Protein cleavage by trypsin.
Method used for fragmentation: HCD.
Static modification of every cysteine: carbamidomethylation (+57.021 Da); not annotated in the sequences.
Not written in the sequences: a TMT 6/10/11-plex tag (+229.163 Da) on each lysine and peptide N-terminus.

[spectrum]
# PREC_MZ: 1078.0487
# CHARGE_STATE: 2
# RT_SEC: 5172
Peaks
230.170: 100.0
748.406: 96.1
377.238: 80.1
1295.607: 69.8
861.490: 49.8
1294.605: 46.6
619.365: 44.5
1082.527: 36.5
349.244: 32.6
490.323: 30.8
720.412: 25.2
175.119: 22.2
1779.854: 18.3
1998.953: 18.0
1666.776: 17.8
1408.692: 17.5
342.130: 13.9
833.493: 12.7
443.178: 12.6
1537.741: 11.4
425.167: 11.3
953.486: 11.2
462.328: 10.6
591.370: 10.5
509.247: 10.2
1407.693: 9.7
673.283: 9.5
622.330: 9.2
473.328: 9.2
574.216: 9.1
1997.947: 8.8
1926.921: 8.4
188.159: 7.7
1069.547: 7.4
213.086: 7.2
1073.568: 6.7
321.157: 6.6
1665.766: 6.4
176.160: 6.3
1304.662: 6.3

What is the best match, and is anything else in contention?
FIEEIPDETMVIGNYR
Estimated confidence: 99%
Alternatives: none in contention

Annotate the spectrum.
175.119 -> y1 | 509.247 -> y4 | 622.330 -> y5 | 953.486 -> y8 | 1082.527 -> y9 | 1294.605 -> y11 | 1407.693 -> y12 | 1665.766 -> y14 | 377.238 -> b1 | 490.323 -> b2 | 619.365 -> b3 | 748.406 -> b4 | 861.490 -> b5 | 1073.568 -> b7 | 321.157 -> y2-NH3 | 349.244 -> a1 | 462.328 -> a2 | 591.370 -> a3 | 720.412 -> a4 | 833.493 -> a5 | 213.086 -> int(PD) | 342.130 -> int(PDE) | 443.178 -> int(PDET) | 574.216 -> int(PDETM) | 673.283 -> int(PDETMV) | 230.170 -> intact tag | 1295.607 -> y11 isotope

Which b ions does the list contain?
b1, b2, b3, b4, b5 and b7.